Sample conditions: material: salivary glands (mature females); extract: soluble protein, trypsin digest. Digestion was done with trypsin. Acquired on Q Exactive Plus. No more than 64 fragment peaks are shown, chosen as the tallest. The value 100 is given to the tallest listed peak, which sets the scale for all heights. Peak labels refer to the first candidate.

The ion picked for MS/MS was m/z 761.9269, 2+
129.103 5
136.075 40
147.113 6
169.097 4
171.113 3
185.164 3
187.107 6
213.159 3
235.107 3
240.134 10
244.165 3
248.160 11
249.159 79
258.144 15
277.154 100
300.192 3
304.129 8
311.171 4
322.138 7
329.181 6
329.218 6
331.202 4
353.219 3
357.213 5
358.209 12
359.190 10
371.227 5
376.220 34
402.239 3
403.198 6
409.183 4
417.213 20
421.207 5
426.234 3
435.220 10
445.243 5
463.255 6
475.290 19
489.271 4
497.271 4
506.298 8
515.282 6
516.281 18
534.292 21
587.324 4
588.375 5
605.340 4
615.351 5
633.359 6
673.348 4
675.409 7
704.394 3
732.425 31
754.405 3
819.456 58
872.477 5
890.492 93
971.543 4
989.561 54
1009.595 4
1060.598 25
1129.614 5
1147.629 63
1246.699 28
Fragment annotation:
ion	m/z
y1 +K	147.11
y2 +T	248.16
y4 +VQ	475.29
y5 +L	588.38
y6 +S	675.41
y7 +G	732.43
y8 +S	819.46
y9 +A	890.49
y10 +V	989.56
y11 +A	1060.60
y13 +VS	1246.70
b2 +YL	277.15
b3 +V	376.22
b4 +S	463.26
b5 +A	534.29
b6 +V	633.36
b7 +A	704.39
b12	1147.63
y1-H2O	129.10
y3-NH3	359.19
y9-H2O	872.48
y10-H2O	971.54
b3-H2O	358.21
b4-H2O	445.24
b5-H2O	516.28
b6-H2O	615.35
b12-H2O	1129.61
a2	249.16
a5	506.30
int VS-H2O	169.10
int AV	171.11
int LV-CO	185.16
int VS	187.11
int LV	213.16
int VSA-H2O	240.13
int VSA	258.14
int LVS	300.19
int VQT-H2O	311.17
int VQT	329.18
int VSAV	357.21
int LVSA	371.23
imm. Y	136.08
Likeliest peptide: YLVSAVASGSLVQTK
Confidence: high
Modifications: none
Elemental formula: C68H115N17O22
Monoisotopic mass: 1521.8403 Da
Cleavages seen: 13 of 14
Observed mass: 1521.839 Da
Residues the ladder does not order: Y1-L2